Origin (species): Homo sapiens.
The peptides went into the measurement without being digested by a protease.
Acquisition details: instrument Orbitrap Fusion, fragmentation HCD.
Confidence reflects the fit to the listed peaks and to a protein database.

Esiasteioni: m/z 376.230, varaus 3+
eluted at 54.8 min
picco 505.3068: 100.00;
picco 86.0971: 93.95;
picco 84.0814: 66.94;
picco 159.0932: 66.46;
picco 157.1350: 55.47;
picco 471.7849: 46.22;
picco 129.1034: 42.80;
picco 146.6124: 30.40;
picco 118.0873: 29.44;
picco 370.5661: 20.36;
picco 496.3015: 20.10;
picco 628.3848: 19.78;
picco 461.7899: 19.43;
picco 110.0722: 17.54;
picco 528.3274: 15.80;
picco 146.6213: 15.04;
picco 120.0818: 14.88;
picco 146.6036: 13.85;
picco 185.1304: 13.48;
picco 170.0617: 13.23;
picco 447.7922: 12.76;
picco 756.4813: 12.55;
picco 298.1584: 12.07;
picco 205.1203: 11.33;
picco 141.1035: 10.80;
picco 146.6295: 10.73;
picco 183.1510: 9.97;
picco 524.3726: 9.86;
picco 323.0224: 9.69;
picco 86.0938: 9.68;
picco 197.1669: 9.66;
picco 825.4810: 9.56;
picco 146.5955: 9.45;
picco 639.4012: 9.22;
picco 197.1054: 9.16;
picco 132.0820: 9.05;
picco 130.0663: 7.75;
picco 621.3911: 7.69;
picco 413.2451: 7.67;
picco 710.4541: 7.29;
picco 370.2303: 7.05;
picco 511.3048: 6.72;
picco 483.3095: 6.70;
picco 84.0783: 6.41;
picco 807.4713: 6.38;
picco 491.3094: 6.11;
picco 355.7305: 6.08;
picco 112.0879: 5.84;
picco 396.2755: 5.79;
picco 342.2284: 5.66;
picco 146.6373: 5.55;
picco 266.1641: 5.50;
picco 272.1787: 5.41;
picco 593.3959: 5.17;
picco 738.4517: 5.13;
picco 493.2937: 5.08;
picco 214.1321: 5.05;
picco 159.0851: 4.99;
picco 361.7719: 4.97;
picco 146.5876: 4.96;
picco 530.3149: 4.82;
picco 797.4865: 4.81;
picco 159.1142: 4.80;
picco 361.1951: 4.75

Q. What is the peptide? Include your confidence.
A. ALWKGRPLSV
Estimated confidence: 99%

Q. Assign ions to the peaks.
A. [(84.0814, "imm. K-NH3"), (86.0971, "imm. L/I"), (112.0879, "imm. R-NH3"), (118.0873, "y1"), (157.1350, "a2"), (159.0932, "imm. W"), (185.1304, "b2"), (205.1203, "y2"), (214.1321, "GR internal"), (342.2284, "KGR internal"), (370.2303, "prec-H2O³⁺"), (461.7899, "b8²⁺"), (471.7849, "y8²⁺"), (496.3015, "b9-H2O²⁺"), (505.3068, "b9²⁺"), (528.3274, "y9²⁺"), (628.3848, "y6"), (756.4813, "y7")]